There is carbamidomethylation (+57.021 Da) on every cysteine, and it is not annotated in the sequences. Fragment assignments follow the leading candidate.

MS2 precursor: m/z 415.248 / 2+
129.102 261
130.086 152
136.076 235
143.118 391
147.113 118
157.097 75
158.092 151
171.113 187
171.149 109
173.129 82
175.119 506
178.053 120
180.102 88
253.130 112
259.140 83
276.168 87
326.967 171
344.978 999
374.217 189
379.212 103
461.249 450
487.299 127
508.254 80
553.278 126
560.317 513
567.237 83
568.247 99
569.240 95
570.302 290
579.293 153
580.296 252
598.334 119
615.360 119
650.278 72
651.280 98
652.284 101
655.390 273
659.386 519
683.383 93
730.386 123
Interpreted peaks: {"a2": 143.118, "y1-NH3": 158.092, "b2": 171.113, "y1": 175.119, "y2-NH3": 259.140, "y2": 276.168, "y4": 461.249, "y5": 560.317, "b7": 655.390, "y6": 659.386}
Sequence: AVVVGQTR (prob. 0.95)
PTMs: none | Chemical formula: C35H64N12O11 | Matched intensity: 39% | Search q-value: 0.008 | From protein: Probable membrane bound polyketide synthase Pks6 (pks6, O86335) | Protein's organism: Mycobacterium tuberculosis | Observed mass: 828.481 Da

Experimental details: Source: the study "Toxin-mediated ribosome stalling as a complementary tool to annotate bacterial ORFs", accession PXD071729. Species of origin: Mycobacterium tuberculosis H37Rv. Proteolysis: trypsin. Data acquired on Orbitrap Eclipse.